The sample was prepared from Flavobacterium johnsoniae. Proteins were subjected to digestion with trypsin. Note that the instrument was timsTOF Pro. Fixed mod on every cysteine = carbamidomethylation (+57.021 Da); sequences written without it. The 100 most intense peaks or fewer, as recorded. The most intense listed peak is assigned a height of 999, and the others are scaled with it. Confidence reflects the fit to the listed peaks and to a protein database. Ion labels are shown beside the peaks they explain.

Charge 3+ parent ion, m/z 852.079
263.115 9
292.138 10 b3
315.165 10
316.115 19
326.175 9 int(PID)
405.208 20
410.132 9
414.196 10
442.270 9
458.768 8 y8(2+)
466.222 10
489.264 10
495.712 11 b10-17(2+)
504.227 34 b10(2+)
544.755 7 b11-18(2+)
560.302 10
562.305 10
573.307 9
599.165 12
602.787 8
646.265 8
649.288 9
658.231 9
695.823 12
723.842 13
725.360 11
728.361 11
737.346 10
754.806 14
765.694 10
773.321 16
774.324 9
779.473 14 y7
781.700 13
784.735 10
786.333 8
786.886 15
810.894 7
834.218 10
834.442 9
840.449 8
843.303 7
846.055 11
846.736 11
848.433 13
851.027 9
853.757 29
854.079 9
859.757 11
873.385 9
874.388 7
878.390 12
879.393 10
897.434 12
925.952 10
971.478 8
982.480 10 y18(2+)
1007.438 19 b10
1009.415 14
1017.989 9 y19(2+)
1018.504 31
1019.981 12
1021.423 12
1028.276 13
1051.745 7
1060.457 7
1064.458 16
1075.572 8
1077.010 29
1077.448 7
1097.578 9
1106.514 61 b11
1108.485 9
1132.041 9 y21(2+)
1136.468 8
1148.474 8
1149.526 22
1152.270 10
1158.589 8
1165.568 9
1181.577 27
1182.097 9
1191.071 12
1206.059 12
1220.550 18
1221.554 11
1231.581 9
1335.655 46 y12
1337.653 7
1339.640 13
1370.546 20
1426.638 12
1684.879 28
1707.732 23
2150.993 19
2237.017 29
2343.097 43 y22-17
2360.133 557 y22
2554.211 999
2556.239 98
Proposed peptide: GHPIDANGNMVIGCDSHTTFLGLK
Probability: 90%
Calculated mass: 2553.2104 Da
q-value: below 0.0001
Species: Flavobacterium johnsoniae
Precursor neutral mass: 2553.215 Da